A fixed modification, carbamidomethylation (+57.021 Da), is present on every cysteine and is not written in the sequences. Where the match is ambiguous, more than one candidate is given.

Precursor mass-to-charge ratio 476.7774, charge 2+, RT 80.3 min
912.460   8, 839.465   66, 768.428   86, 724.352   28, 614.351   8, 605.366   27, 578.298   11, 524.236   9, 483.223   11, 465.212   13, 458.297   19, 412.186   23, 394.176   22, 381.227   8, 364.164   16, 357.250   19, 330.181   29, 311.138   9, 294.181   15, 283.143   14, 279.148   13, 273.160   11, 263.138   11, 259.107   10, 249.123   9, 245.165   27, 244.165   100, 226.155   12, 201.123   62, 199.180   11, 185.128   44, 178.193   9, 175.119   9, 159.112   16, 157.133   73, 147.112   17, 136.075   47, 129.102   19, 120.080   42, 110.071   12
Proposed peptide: IAYFTLPK, 99%
Chemical formula: C48H73N9O11
Share of listed intensity explained: 72%
Cleavages seen: 7 of 7
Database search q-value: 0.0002
From protein: Regulator of nonsense transcripts 1 (UPF1, Q92900)
Taxon: Homo sapiens
Measured neutral mass: 951.540 Da
Stretches of unproven order: none
Assigned peaks: 147.11: y_1; 244.17: y_2; 357.25: y_3; 458.30: y_4; 605.37: y_5; 768.43: y_6; 839.47: y_7; 185.13: b_2; 129.10: y_1-H2O; 226.16: y_2-H2O; 294.18: y_5-H2O(2+); 330.18: b_3-H2O; 578.30: b_5-H2O; 157.13: a_2; 249.12: internal-FT; 283.14: internal-YF-CO; 311.14: internal-YF; 394.18: internal-YFT-H2O; 412.19: internal-YFT; 483.22: internal-AYFT; 120.08: Imm-F; 136.08: Imm-Y

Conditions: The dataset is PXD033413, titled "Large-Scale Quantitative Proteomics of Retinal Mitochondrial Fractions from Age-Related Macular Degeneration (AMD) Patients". Species: Homo sapiens. Label-free quantitative proteomics of organelle (mitochondria)-enriched fractions of retinal pigment epithelium from human donor eyes, comparing donors without AMD (Minnesota Grading System stage 1) with donors with early AMD (stage 2). The aim is to find dysregulation of the RPE mitochondrial proteome during the transition from healthy aging to early AMD. Proteolytic enzyme: trypsin. MS instrument: Orbitrap Fusion Lumos.